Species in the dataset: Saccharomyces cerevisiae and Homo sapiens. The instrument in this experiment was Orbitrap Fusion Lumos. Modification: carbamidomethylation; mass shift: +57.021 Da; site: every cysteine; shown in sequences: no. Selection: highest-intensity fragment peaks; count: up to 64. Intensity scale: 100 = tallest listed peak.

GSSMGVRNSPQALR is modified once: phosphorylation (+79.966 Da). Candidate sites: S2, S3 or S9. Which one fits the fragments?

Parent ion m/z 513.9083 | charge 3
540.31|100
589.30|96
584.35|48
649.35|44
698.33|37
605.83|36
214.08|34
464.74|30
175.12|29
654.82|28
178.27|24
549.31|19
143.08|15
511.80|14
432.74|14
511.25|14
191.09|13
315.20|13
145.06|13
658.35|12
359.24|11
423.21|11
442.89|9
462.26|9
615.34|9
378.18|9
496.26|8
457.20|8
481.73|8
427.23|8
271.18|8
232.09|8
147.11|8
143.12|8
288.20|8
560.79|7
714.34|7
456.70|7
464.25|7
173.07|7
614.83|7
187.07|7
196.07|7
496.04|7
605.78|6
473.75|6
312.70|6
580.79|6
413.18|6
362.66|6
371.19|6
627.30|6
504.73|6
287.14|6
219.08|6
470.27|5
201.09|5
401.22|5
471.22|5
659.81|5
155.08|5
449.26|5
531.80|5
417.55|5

GSSMGVRNS[+79.9663]PQALR, modified at S9. When tested against y8²⁺ at 511.25, y10²⁺ at 589.30 and y11²⁺ at 654.82, the placement at S9 holds and the placement at S3 does not. The evidence from y10²⁺ at 589.30, y11²⁺ at 654.82 and y12²⁺ at 698.33 fits S9 and not S2.

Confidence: 0.99
What each peak is: {"145.06": "b2", "175.12": "y1", "191.09": "SM-CO internal", "214.08": "b3-H2O", "219.08": "SM internal", "232.09": "b3", "288.20": "y2", "359.24": "y3", "462.26": "y8-H3PO4²⁺", "470.27": "y4-NH3", "511.25": "y8²⁺", "511.80": "y9-H3PO4²⁺", "540.31": "y10-H3PO4²⁺", "560.79": "y9²⁺", "580.79": "y10-NH3²⁺", "584.35": "y5", "589.30": "y10²⁺", "605.83": "y11-H3PO4²⁺", "649.35": "y12-H3PO4²⁺", "654.82": "y11²⁺", "698.33": "y12²⁺"}